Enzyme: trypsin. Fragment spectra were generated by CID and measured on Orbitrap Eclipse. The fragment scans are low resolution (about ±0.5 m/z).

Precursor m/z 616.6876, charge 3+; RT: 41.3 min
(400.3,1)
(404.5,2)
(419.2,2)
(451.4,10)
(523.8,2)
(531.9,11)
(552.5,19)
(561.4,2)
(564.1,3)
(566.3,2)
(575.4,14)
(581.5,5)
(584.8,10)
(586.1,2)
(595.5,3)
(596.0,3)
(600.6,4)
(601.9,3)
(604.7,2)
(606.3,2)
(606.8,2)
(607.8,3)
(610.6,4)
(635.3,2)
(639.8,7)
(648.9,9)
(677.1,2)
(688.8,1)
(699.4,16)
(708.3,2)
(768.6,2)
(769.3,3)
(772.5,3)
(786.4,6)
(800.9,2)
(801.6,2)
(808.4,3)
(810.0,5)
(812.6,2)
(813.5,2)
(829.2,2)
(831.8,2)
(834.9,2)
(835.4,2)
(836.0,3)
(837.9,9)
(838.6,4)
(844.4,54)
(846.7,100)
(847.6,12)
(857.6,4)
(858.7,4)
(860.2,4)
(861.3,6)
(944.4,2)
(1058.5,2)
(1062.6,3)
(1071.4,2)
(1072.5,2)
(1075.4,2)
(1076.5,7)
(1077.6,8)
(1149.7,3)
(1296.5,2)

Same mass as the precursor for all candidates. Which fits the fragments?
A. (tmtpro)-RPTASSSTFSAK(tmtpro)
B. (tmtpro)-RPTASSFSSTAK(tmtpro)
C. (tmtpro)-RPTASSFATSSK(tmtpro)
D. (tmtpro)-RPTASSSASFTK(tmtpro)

Result: D, (tmtpro)-RPTASSSASFTK(tmtpro). b and y ion matches: 5 for A, 4 for B, 5 for C and 13 for D.

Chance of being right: 0.99
Peak assignments: y1 at 451.4, b8^2 at 531.9, y2 at 552.5, b9^2 at 575.4, y9^2 at 595.5, b10^2 at 648.9, y3 or b11^2 at 699.4, y4 at 786.4, y5 at 857.6, b8 at 1062.6, b9 at 1149.7